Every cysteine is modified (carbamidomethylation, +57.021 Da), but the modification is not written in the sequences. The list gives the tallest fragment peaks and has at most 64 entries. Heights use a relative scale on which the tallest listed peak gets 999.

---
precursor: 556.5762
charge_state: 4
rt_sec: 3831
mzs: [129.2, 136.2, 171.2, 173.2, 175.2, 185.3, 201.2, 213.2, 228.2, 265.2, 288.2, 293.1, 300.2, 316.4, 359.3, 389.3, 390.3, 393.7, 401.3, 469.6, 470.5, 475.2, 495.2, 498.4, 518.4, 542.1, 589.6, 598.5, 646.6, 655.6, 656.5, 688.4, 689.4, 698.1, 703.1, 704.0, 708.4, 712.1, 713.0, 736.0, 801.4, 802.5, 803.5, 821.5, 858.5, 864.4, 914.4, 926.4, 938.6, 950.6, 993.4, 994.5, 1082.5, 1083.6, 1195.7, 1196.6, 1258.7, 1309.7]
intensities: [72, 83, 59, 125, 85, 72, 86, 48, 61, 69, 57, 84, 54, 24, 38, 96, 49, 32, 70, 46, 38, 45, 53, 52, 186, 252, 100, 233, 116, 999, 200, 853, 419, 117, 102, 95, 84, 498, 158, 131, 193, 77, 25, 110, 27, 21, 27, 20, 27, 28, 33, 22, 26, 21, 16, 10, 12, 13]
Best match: KVRPLNTEGSLNLLGLETIR
Chance of being right: 99%
Mods: none
Chemical formula: C97H171N29O30
Calculated monoisotopic mass: 2222.2747 Da
Error: +0.5 ppm
Matched intensity: 68%
Bonds covered: 14 of 19
Protein: Serine/threonine-protein kinase MRCK alpha (Cdc42bpa, Q3UU96)
Order taken from the database: K1-V2, R3-N6, T7-E8
Peaks accounted for:
- 175.2: y1+
- 228.2: b2+
- 288.2: y2+
- 316.4: y5++
- 389.3: y3+
- 401.3: y7++
- 498.4: b9++
- 518.4: y4+
- 542.1: b10++
- 589.6: b11-H2O++
- 598.5: b11++
- 655.6: b12++
- 688.4: y6+
- 689.4: y6+ 13C
- 703.1: b13-H2O++
- 708.4: b6+
- 712.1: b13++
- 801.4: y7+
- 802.5: y7+ 13C
- 914.4: y8+
- 938.6: b8+
- 1082.5: b10+
- 1083.6: b10+ 13C
- 1195.7: b11+
- 1196.6: b11+ 13C
- 1309.7: b12+

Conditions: Organism: Mus musculus. Experimental condition: strain: Swiss; material: brain synaptic membrane fraction; time: postnatal day 15; extract: immunoprecipitation, on-bead tryptic digest. Protease: trypsin. Precursors were fragmented using HCD; instrument: Orbitrap Fusion Lumos. Fragment tolerance: 0.5 m/z.